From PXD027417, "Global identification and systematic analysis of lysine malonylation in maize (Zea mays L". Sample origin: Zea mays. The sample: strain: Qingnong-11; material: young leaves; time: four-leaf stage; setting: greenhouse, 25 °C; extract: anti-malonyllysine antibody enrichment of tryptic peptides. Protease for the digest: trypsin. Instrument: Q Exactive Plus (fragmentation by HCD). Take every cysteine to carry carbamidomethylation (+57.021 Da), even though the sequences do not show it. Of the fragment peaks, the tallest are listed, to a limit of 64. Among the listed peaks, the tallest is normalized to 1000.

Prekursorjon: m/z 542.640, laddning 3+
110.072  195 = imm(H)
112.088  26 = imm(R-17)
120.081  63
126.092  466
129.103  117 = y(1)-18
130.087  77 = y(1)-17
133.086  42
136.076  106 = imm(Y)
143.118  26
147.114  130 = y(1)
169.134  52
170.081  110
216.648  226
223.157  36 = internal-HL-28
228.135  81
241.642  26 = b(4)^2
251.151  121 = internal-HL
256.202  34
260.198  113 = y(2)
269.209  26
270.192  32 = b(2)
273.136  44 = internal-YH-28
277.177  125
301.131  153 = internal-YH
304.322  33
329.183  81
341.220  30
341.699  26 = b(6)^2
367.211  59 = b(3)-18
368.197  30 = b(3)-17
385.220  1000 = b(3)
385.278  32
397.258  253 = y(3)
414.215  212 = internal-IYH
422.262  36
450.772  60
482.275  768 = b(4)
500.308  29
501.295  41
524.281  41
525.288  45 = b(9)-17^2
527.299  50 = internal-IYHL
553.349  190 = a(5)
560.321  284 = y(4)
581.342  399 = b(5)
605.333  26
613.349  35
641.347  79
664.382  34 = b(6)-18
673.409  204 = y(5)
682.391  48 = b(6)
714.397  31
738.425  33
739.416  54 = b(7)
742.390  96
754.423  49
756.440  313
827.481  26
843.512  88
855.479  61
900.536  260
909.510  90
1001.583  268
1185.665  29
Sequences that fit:
1. RLDPVTGK(mal)IYHLK (confidence 0.99)
Modified residues: malonylation on K8
Theoretical neutral mass: 1624.8937 Da
Bond coverage: 11 of 12
Residues the ladder does not order: R1-L2